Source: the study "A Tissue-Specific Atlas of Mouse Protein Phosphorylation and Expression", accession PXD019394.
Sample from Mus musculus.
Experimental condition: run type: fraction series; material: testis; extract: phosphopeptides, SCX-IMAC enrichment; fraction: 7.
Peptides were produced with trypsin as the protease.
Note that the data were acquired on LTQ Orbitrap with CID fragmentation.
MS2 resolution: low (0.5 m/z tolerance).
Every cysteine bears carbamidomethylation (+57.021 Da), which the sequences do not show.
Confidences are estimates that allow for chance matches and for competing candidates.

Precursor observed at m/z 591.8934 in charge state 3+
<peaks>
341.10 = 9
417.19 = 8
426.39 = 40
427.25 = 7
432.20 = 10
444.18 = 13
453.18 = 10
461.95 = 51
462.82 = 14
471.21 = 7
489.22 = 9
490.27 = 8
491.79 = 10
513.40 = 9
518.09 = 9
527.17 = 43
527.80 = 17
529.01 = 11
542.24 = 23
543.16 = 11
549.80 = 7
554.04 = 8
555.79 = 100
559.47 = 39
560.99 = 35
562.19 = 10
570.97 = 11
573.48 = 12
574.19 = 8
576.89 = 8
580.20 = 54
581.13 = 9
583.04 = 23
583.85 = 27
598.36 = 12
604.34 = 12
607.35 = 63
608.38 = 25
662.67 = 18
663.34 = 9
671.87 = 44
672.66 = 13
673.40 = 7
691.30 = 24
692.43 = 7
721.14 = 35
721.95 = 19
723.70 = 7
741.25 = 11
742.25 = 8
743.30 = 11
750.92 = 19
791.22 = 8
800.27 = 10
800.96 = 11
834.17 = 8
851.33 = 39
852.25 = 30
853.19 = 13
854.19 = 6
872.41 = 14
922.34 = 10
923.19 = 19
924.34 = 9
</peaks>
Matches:
  GDCVECMACSDNTVR, 0.99
Modified residues: only the fixed ones
Elemental formula: C65H108N22O28S4
Precursor error: -0.1 ppm
Bonds covered: 10 of 14
From protein: Mannose-6-phosphate isomerase (Mpi, Q924M7)
Position in protein: 281-295
Species: Mus musculus
Fragment matches:
417.19 y7-H2O++
426.39 y7++ or b7++
461.95 y8++ or b8++
471.21 y4-H2O
489.22 y4
527.17 y9++
542.24 b9++
604.34 y5
607.35 y10++
671.87 y11++
691.30 y6
692.43 y6 M+1
721.14 b6
721.95 b6 M+1
750.92 b13++
791.22 b14-H2O++
800.27 b14++
834.17 b7-H2O
851.33 y7
922.34 y8
923.19 b8
924.34 b8 M+1